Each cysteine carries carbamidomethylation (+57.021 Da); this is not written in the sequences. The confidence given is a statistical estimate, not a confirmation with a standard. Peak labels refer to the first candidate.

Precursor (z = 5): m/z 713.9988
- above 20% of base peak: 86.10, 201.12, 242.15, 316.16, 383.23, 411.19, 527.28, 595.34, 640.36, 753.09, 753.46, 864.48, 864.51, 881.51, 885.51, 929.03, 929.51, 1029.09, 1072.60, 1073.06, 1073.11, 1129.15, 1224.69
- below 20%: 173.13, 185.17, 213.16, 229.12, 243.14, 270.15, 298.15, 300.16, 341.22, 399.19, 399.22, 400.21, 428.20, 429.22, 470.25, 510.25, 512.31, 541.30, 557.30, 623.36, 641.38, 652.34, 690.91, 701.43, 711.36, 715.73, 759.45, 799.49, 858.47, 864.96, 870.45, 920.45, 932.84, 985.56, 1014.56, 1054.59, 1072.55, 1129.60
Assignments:
701.43 y7
885.51 y9
1014.56 y10
1224.69 y12
690.91 y13²⁺
864.51 y16²⁺
929.03 y17²⁺
985.56 y18²⁺
1029.09 y19²⁺
1072.60 y20²⁺
1129.15 y21²⁺
753.09 y21³⁺
213.16 b2
341.22 b3
470.25 b4
527.28 b5
640.36 b6
753.46 b7
881.51 b8
510.25 b5-NH3
864.48 b8-NH3
173.13 int(SI-CO)
201.12 int(SI)
229.12 int(LD)
242.15 int(LQ)
300.16 int(EGL)
Hits: {"VLQEGLLQLDSILSSLEPLHRPIESPGGSVLLR": 0.99}
PTMs: none
Intensity explained: 55%
Protein match: E3 ubiquitin-protein ligase HUWE1 (HUWE1, Q7Z6Z7)
Protein's organism: Homo sapiens
Residues whose order the peaks leave open: V1-L2, L9-I12, P18-H20, P22-I23, S25-P26, G27-R33

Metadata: The biological source of the sample is Homo sapiens. Experimental condition: strain: 201B7 induced pluripotent stem cell line (passage 32); material: cell lysate tryptic digest. Cleavage enzyme: trypsin. Recorded on TripleTOF 5600.